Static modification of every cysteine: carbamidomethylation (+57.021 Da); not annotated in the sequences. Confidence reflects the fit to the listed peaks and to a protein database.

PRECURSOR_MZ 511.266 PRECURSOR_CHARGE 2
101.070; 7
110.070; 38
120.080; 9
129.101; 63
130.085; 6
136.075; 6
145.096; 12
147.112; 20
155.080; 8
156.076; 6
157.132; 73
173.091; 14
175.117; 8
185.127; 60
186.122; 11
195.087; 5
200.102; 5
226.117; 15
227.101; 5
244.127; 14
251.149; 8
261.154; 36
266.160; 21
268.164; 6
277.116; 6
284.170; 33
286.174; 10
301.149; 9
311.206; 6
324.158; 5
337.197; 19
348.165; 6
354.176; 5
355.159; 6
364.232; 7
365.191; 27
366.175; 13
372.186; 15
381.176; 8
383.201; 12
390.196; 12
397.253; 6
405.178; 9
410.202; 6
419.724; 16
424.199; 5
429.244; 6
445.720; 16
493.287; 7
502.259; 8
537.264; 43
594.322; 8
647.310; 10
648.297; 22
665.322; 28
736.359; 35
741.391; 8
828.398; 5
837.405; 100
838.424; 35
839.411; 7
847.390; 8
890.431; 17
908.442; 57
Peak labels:
101.070 → imm. Q
120.080 → imm. F
129.101 → y1-H2O
130.085 → y1-NH3
145.096 → AT-CO internal
147.112 → y1
155.080 → AT-H2O internal
157.132 → a2
173.091 → AT internal
185.127 → b2
200.102 → AQ internal
244.127 → y2-NH3
261.154 → y2
268.164 → b3-H2O
277.116 → FE internal
286.174 → b3
301.149 → TAQ internal
324.158 → y5-H2O^2+
372.186 → y3-H2O
390.196 → y3
405.178 → QFE internal
410.202 → y7-H2O^2+
445.720 → y8-H2O^2+
502.259 → precursor-H2O^2+
537.264 → y4
647.310 → y5-H2O
648.297 → y5-NH3
665.322 → y5
736.359 → y6
837.405 → y7
890.431 → y8-H2O
908.442 → y8
Match: IATAQFENK
Confidence: firm, 99%
Theoretical neutral mass: 1020.5240 Da | Intensity explained: 66% | Backbone bonds with an ion: 8 of 8 | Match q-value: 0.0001 | Protein match: Nitrilase/cyanide hydratase and apolipoprotein N-acyltransferase (Fjoh_1286, A5FKF8) | Residues: 6-14 | Precursor neutral mass: 1020.517 Da

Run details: The sample was obtained from Flavobacterium johnsoniae UW101. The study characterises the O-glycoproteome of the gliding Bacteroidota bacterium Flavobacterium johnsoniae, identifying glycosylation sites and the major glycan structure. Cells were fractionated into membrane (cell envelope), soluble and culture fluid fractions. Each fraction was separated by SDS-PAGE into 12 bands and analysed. The sample: strain: UW101; material: soluble fraction; extract: SDS-PAGE gel bands, trypsin digest. Digestion enzyme: trypsin. The measurements were made on Orbitrap Fusion Lumos.